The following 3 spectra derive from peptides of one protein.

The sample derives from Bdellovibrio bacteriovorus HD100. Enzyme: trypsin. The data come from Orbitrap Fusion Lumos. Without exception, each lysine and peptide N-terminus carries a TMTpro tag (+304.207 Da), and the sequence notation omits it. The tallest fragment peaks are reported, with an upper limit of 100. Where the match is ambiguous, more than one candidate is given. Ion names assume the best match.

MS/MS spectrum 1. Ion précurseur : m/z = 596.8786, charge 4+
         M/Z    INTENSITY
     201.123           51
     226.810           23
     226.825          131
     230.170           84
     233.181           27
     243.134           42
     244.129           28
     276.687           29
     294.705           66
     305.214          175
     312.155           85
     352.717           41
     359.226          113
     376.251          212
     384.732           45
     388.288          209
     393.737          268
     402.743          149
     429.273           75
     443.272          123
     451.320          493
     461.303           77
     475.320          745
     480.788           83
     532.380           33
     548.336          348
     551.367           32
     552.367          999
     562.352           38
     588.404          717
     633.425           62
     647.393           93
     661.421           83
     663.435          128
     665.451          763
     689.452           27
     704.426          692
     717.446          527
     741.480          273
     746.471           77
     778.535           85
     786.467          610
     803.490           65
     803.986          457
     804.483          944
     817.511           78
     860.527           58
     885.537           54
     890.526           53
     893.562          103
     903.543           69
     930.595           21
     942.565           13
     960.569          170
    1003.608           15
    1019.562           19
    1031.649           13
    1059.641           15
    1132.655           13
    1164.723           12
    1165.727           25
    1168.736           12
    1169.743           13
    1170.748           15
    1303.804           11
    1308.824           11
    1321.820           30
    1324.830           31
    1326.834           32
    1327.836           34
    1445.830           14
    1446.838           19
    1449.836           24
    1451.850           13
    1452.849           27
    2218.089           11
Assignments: 451.320: y1, 552.367: y2, 276.687: y2++, 665.451: y3, 778.535: y4, 893.562: y5, 663.435: y6++, 741.480: y8++, 376.251: b1, 475.320: b2, 588.404: b3, 717.446: b4, 804.483: b5, 903.543: b6, 960.569: b7, 1059.641: b8, 746.471: b9++, 803.986: b10++, 860.527: b11++, 786.467: b5-H2O, 885.537: b6-H2O, 942.565: b7-H2O, 689.452: a4, 243.134: internal LE, 244.129: internal SVG, 532.380: internal VK, 548.336: internal KD, 661.421: internal KDI, 704.426: internal GVKD, 305.214: whole tag
Putative peptide: AVLESVGVKDILTK
Match confidence: firm, 99%

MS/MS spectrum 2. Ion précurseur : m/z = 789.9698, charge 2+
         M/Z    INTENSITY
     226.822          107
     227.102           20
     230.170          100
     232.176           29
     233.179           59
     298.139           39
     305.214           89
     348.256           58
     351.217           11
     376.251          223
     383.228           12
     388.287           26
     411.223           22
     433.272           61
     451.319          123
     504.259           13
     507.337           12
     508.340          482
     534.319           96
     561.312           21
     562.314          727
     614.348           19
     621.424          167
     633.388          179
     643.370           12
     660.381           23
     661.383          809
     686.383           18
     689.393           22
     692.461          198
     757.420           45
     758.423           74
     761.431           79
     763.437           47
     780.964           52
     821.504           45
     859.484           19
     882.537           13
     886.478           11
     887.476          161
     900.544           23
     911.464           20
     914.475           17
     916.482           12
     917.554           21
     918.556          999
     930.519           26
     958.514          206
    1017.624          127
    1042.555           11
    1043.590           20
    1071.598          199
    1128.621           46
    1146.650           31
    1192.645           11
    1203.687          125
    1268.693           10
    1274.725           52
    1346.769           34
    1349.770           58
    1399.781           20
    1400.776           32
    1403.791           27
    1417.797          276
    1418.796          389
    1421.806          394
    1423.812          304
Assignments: 451.319: y1, 508.340: y2, 621.424: y3, 692.461: y4, 821.504: y5, 918.556: y6, 1017.624: y7, 1203.687: y9, 376.251: b1, 433.272: b2, 562.314: b3, 661.383: b4, 887.476: b6, 958.514: b7, 1071.598: b8, 1128.621: b9, 900.544: y6-H2O, 643.370: b4-H2O, 348.256: a1, 534.319: a3, 633.388: a4, 859.484: a6, 930.519: a7, 780.964: precursor-H2O++, 227.102: internal PE, 298.139: internal PEA, 411.223: internal PEAI, 305.214: whole tag
Putative peptide: AGEVPEAIGK
Match confidence: firm, 99%

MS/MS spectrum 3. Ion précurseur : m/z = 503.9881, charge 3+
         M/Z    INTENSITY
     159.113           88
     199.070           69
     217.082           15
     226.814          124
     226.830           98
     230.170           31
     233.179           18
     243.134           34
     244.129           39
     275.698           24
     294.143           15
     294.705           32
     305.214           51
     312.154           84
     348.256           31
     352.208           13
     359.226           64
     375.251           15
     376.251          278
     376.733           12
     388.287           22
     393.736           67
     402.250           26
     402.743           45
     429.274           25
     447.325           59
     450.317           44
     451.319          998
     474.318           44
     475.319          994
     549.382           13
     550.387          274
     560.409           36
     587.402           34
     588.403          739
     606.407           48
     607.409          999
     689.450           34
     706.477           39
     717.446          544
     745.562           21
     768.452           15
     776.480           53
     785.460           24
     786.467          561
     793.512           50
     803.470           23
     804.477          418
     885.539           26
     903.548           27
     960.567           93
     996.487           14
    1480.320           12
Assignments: 451.319: y1, 550.387: y2, 275.698: y2++, 607.409: y3, 706.477: y4, 793.512: y5, 376.251: b1, 475.319: b2, 588.403: b3, 717.446: b4, 804.477: b5, 903.548: b6, 960.567: b7, 689.450: y4-NH3, 776.480: y5-NH3, 786.467: b5-H2O, 885.539: b6-H2O, 348.256: a1, 447.325: a2, 560.409: a3, 199.070: internal ES-H2O, 217.082: internal ES, 243.134: internal LE, 244.129: internal SVG, 305.214: whole tag
Putative peptide: AVLESVGVK
Match confidence: firm, 99%

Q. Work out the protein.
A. Small ribosomal subunit protein uS5 (rpsE, Q6MJ29).

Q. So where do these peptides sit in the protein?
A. AGEVPEAIGK (53-62), AVLESVGVK (114-122), AVLESVGVKDILTK (114-127).

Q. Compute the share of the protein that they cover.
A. 24 of 152 residues covered (16%).